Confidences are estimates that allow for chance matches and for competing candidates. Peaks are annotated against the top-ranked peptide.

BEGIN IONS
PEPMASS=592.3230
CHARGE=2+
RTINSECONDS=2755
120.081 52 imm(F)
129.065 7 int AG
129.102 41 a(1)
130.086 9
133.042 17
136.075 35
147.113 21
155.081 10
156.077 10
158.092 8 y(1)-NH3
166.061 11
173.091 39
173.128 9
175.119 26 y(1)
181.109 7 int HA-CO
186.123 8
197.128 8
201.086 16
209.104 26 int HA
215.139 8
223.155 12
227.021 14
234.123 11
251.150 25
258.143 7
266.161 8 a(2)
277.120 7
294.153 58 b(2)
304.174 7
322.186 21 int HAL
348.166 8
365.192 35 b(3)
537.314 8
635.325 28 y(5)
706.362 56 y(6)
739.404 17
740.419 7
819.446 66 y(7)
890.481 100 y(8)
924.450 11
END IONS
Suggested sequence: (carb)-LHALAGFQQR, more likely than not, 75%
Observed mass: 1182.631 Da

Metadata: The analysed material came from Homo sapiens. Experimental condition: strain: HepG2-NTCP-K7; material: cell extract; time: 5 min; extract: streptavidin bead pull-down, urea elution. Peptides were generated by digestion with trypsin. The fragmentation method was HCD, and the measurements were made on Orbitrap Exploris 480.